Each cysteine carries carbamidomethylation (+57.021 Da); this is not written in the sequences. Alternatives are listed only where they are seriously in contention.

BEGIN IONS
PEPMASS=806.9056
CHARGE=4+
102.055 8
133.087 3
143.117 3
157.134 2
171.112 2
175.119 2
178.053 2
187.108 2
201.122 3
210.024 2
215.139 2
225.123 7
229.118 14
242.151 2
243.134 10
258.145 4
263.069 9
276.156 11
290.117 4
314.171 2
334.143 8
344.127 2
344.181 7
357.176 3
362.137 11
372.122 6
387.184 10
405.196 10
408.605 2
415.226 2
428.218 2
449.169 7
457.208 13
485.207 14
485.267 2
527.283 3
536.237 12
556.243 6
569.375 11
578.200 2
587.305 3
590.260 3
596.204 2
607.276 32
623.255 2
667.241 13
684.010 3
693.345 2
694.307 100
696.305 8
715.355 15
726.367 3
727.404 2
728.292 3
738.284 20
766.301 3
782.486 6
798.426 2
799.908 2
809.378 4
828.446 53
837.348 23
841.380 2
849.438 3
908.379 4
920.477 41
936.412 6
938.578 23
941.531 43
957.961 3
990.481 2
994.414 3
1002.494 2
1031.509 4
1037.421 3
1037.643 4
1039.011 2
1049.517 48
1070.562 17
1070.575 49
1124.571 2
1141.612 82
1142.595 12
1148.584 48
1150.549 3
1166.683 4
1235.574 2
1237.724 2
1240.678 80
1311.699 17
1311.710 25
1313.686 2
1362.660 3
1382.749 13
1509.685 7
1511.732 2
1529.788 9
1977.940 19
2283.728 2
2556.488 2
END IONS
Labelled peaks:
102.055: a1
143.117: internal AV-CO
171.112: internal AV
187.108: internal SV
201.122: internal IS
215.139: a2
225.123: b2-H2O
229.118: internal VE
242.151: internal QI
243.134: b2
258.145: y2-H2O
263.069: internal M(ox)D
276.156: y2
290.117: internal AAM(ox)
314.171: internal IEA
334.143: internal M(ox)SV
344.181: b3
357.176: internal DQI
362.137: internal VM(ox)D
387.184: y3-H2O
405.196: y3
449.169: internal SVM(ox)D
527.283: b9-NH3²⁺
536.237: y4
587.305: b5
607.276: y5
694.307: y6
715.355: b6
799.908: b15-H2O²⁺
828.446: b7
849.438: b16-H2O²⁺
920.477: y8
941.531: b8
1031.509: y9-H2O
1039.011: b19²⁺
1049.517: y9
1070.575: b9
1124.571: b10-NH3
1141.612: b10
1148.584: y10
1240.678: b11
1311.710: b12
1382.749: b13
1529.788: b14
1977.940: b18
Proposed peptide: (ac)-SITKDQIIEAVAAM(ox)SVM(ox)DVVELISAMEEK
Assignment confidence: near certain, 99%
Modified residues: acetylation on the N-terminus, oxidation on M14 and oxidation on M17
Formula: C137H234N32O50S3
Monoisotopic mass: 3223.5914 Da
Bond coverage: 21 of 28
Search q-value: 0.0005
Observed mass: 3223.593 Da
Residues the ladder does not order: S1-I2, K4-D5, S15-D18, E28-K29

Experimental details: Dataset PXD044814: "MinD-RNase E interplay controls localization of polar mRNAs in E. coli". Source organism: Escherichia coli. The sample: strain: chi1488 (minicell-producing); material: minicells (cell poles); extract: anti-GFP pull-down of MS2-GFP-bound RNA, on-bead tryptic digest. Proteolytic enzyme: trypsin. Spectrometer: Q Exactive Plus. The software merged each recognised isotope cluster into one peak at charge 1.